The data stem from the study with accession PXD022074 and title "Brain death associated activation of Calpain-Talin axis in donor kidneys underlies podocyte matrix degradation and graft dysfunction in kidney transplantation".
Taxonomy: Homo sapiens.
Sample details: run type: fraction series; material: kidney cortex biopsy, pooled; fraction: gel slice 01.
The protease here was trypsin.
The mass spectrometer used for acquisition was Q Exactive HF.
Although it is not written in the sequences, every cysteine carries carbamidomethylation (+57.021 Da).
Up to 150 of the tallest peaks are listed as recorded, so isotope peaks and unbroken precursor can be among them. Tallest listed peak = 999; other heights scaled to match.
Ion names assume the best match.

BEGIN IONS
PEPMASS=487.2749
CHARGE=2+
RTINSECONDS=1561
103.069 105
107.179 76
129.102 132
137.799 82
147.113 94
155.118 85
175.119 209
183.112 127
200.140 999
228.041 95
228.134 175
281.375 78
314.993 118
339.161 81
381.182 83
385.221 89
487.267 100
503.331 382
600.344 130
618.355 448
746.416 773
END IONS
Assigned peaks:
ion	m/z
y1	175.119
y4	503.331
y5	618.355
y6	746.416
b2	228.134
y5-H2O	600.344
a2	200.140
Possible sequences: {"NLQDSIKR": "very high, 98%"}
Mods: none
Elemental formula: C40H72N14O14
Monoisotopic mass: 972.5352 Da
Bonds covered: 4 of 7
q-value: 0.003
Species: Homo sapiens
Neutral mass: 972.535 Da
Order taken from the database: N1-L2, S5-K7